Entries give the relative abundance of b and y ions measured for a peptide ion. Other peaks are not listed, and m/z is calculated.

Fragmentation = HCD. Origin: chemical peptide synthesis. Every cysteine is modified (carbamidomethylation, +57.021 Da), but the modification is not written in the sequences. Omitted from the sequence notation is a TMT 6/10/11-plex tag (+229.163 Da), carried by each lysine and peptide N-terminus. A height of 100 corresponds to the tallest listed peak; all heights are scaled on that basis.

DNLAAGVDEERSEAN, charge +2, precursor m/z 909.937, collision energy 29
345.197;100 [b1] | 643.361;86 [b4]
834.359;83 [y7] | 985.515;83 [b8]
572.324;70 [b3] | 459.240;59 [b2]
808.392;57 [b13(2+)] | 714.398;54 [b5]
705.316;51 [y6] | 700.354;42 [b11(2+)]
870.488;36 [b7] | 1105.476;31 [y10]
1247.550;31 [y12] | 771.420;30 [b6]
576.274;29 [y5] | 1176.513;28 [y11]
1114.558;27 [b9] | 1474.677;27 [y14]
843.910;25 [b14(2+)] | 1243.600;16 [b10]
949.386;14 [y8] | 743.870;12 [b12(2+)]
1360.634;10 [y13] | 1048.454;5 [y9]
204.098;4 [y2] | 133.061;2 [y1]

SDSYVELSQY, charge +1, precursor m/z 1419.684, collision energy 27
910.436;100 [b6] | 1023.520;81 [b7]
781.393;66 [b5] | 682.325;47 [b4]
432.229;43 [b2] | 1110.552;40 [b8]
1238.610;17 [b9] | 519.261;11 [b3]
317.202;6 [b1] | 397.172;2 [y3]

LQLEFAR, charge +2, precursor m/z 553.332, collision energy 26
713.440;100 [b4] | 175.119;64 [y1]
393.224;55 [y3] | 931.545;48 [b6]
860.508;41 [b5] | 763.410;35 [y6]
343.254;28 [b1] | 471.313;20 [b2]
584.397;15 [b3] | 635.351;10 [y5]
246.156;5 [y2]

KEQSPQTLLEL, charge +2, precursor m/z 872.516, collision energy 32
629.364;100 [b7(2+)] | 685.906;90 [b8(2+)]
742.448;49 [b9(2+)] | 578.840;39 [b6(2+)]
806.969;36 [b10(2+)] | 931.561;12 [b4]
844.529;7 [b3] | 1156.673;5 [b6]
587.428;4 [b1] | 716.471;4 [b2]
514.811;3 [b5(2+)] | 1257.720;3 [b7]
1370.804;3 [b8] | 374.229;2 [y3]
261.145;1 [y2] | 813.472;1 [y7]

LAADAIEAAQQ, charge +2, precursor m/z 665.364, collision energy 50
600.355;100 [b4] | 671.393;53 [b5]
343.254;28 [b1] | 414.291;21 [b2]
147.076;15 [y1] | 485.328;12 [b3]
784.477;8 [b6] | 913.519;3 [b7]

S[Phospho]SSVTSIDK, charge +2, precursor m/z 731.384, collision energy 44
376.276;100 [y1] | 691.419;37 [y4]
491.303;19 [y2] | 792.466;13 [y5]
397.169;10 [b1] | 604.387;9 [y3]
891.535;4 [y6] | 1065.599;3 [y8]
978.567;2 [y7] | 571.233;1 [b3]

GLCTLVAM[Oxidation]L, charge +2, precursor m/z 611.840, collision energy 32
774.438;100 [b5] | 873.507;79 [b6]
661.354;48 [b4] | 944.544;46 [b7]
279.137;42 [y2] | 350.174;25 [y3]
400.276;8 [b2] | 560.306;7 [b3]
1091.579;4 [b8] | 449.243;3 [y4]